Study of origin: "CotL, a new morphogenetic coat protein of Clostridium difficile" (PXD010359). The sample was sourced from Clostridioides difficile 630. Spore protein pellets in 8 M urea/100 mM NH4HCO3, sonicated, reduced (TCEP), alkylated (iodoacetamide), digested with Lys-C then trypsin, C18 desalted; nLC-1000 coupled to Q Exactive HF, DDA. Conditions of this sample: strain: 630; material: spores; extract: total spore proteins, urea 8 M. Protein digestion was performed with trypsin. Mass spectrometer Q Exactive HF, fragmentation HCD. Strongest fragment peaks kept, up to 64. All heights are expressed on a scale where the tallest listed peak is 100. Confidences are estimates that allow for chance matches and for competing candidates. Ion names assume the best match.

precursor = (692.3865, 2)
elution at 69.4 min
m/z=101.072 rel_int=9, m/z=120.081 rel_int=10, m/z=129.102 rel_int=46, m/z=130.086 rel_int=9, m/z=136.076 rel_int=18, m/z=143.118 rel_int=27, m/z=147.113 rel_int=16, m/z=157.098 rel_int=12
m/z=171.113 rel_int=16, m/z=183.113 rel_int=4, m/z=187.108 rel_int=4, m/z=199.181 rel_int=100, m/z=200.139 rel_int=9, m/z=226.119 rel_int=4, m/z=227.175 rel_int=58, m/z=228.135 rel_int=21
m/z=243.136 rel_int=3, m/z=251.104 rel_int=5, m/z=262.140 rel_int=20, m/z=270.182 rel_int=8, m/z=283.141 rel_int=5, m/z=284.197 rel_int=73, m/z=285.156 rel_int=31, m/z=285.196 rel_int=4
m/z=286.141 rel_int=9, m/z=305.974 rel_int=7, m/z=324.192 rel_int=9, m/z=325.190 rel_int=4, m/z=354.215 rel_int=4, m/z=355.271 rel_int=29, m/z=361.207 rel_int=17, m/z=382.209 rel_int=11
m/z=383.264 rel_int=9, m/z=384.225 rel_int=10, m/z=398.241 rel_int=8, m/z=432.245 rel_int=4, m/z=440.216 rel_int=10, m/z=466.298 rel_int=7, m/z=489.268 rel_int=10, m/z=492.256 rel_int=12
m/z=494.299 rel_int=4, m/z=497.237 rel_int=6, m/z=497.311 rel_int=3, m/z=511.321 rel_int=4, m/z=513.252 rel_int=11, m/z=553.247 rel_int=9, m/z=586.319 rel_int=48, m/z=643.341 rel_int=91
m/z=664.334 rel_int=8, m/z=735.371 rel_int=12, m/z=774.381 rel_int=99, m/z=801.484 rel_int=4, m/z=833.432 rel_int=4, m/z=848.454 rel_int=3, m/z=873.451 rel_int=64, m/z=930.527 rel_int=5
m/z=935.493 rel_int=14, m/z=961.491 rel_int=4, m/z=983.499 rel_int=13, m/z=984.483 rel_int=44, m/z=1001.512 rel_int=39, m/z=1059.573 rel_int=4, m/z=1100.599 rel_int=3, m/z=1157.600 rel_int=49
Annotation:
147.113,y1 +K
262.140,y2 +D
361.207,y3 +V
432.245,y4 +A
489.268,y5 +G
586.319,y6 +P
643.341,y7 +G
774.381,y8 +M
873.451,y9 +V
1001.512,y10 +Q
1157.600,y12 +GV
227.175,b2 +LL
284.197,b3 +G
383.264,b4 +V
511.321,b5 +Q
129.102,y1-H2O
130.086,y1-NH3
983.499,y10-H2O
984.483,y10-NH3
492.256,y10-H2O++
494.299,b5-NH3
935.493,b10-NH3
199.181,a2
355.271,a4
143.118,internal-LG-CO
157.098,internal-GV
171.113,internal-LG
200.139,internal-VQ-CO
226.119,internal-PGA
228.135,internal-VQ
270.182,internal-LGV
283.141,internal-GPGA
285.156,internal-GVQ
286.141,internal-AVD
384.225,internal-GVQV
398.241,internal-LGVQ
440.216,internal-PGAVD
101.072,immonium Q
Peptide: LLGVQVMGPGAVDK (99%)
Mods: none | Calculated mass: 1382.7592 Da | Protein's organism: Clostridioides difficile | Stretches of unproven order: none